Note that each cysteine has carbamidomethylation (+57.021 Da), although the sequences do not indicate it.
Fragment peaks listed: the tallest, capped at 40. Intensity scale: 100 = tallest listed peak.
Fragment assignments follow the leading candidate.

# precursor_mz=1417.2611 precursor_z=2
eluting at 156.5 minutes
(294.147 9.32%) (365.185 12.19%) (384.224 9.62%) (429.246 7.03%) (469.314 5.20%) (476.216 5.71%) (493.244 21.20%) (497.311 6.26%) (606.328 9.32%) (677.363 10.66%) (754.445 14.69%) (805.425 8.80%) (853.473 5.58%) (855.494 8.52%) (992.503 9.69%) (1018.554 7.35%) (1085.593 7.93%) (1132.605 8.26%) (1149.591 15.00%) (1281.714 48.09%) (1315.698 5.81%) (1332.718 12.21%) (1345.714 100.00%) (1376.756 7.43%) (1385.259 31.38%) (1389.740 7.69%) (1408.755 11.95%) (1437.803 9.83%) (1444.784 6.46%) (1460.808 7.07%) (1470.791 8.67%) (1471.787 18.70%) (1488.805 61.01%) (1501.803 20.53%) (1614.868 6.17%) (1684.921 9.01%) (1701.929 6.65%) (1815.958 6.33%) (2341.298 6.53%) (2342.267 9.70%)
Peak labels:
m/z 294.147: y2+
m/z 365.185: y3+
m/z 384.224: b4+
m/z 429.246: y4-CH4SO+
m/z 469.314: a5+
m/z 476.216: y4-NH3+
m/z 493.244: y4+
m/z 497.311: b5+
m/z 606.328: y5+
m/z 677.363: y6+
m/z 754.445: b7+
m/z 805.425: y7+
m/z 855.494: b8+
m/z 1018.554: b9+
m/z 1085.593: y11-CH4SO+
m/z 1132.605: b10+
m/z 1149.591: y11+
m/z 1281.714: y13-CH4SO+
m/z 1315.698: b12-NH3+
m/z 1332.718: b12+
m/z 1345.714: y13+
m/z 1385.259: precursor-CH4SO++
m/z 1389.740: b13+
m/z 1408.755: precursor-NH3++
m/z 1437.803: y15-CH4SO+
m/z 1444.784: y14+
m/z 1460.808: a14+
m/z 1470.791: b14-H2O+
m/z 1471.787: b14-NH3+
m/z 1488.805: b14+
m/z 1501.803: y15+
m/z 1614.868: y16+
m/z 1684.921: b16+
m/z 1701.929: y17+
m/z 1815.958: y18+
m/z 2341.298: b23+
Possible peptides: {"VLNGLKETYNSLGVPVGSTVQAIQAM[Oxidation]K": "99%"}
PTMs: oxidation on M26
Theoretical neutral mass: 2832.5055 Da
Explained intensity: 94%
Bonds covered: 17 of 26
Measured neutral mass: 2832.508 Da
Order not shown by the fragments: V1-G4, K6-E7, P15-V16, G17-V20, M26-K27

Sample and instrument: Cleavage enzyme: trypsin. The instrument was Q Exactive, and the fragmentation method was HCD.